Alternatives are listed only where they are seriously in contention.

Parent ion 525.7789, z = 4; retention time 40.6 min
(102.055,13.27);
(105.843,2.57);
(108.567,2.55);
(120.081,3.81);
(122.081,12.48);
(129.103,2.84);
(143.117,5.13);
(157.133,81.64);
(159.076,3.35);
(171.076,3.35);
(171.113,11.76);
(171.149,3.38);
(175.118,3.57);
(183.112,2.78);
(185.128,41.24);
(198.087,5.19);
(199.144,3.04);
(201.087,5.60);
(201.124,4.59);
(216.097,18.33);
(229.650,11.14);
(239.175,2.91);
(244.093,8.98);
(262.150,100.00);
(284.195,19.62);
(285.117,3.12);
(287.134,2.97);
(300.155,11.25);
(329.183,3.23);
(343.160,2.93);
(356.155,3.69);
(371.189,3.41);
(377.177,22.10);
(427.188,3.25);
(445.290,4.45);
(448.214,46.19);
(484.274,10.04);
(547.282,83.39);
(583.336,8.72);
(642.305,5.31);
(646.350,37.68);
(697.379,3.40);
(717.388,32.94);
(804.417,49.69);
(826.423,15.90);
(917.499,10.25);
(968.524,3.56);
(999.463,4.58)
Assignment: AIVAEVNEAASGALSAVVADSR (confidence 99%)
Precursor error: +0.3 ppm; Intensity explained: 90%; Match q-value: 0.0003; Residues whose order the peaks leave open: A1-I2, A4-E5, A9-A13
Peak labels:
262.150 → y2
547.282 → y5
157.133 → a2
804.417 → y8
448.214 → y4
185.128 → b2
646.350 → y6
717.388 → y7
377.177 → y3
284.195 → b3
216.097 → y4-17^2+
826.423 → b8
102.055 → imm(E)
171.113 → int(VA)
300.155 → int(VAE)
917.499 → y9
484.274 → b5
244.093 → int(NE)
583.336 → b6
201.087 → int(AE)
143.117 → int(VA-28)
201.124 → int(LS)
175.118 → y1
697.379 → b7
171.149 → int(VV-28)
159.076 → int(AS)
329.183 → int(SGAL)
199.144 → int(VV)
287.134 → int(AASG)
343.160 → int(EVN)
183.112 → int(LS-18)

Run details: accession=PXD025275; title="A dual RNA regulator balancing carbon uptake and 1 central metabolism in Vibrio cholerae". Organism of origin: Vibrio cholerae O1 biovar El Tor str. N16961. The protease used was trypsin. Instrument = Q Exactive Plus; fragmentation = HCD.